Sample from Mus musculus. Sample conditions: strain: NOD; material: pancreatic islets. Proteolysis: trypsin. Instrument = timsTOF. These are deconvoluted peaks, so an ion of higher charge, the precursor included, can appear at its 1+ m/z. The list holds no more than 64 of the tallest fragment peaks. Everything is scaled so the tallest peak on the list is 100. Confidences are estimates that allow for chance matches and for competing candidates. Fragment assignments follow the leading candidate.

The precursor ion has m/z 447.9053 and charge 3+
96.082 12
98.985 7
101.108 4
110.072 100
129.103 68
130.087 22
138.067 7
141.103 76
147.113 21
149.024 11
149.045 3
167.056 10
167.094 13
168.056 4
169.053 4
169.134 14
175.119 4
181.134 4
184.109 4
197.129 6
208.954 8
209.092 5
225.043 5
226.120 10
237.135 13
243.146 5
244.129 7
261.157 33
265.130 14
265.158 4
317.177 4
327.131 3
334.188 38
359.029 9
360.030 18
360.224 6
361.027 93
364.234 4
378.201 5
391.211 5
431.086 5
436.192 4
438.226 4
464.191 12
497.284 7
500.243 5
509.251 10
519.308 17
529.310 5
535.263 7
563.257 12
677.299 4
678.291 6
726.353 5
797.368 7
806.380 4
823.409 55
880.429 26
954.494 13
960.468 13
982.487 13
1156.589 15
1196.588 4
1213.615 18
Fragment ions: [(101.108, "K immonium"), (110.072, "H immonium"), (129.103, "y1-H2O"), (130.087, "y1-NH3"), (147.113, "y1"), (243.146, "y2-H2O"), (244.129, "y2-NH3"), (261.157, "y2"), (327.131, "internal PND"), (334.188, "internal PVH"), (360.224, "y3"), (364.234, "b3-H2O"), (464.191, "internal HPND"), (497.284, "y4"), (519.308, "b4"), (563.257, "internal PNDHV"), (677.299, "internal PNDHVN"), (726.353, "y6"), (806.380, "y7-NH3"), (823.409, "y7"), (954.494, "a8"), (960.468, "y8"), (982.487, "b8"), (1156.589, "y10")]
Ranking:
#1 (cam)-KPVHPNDHVNK | 0.55
#2 KPVH(cam)PNDHVNK | 0.10
Measured neutral mass: 1340.694 Da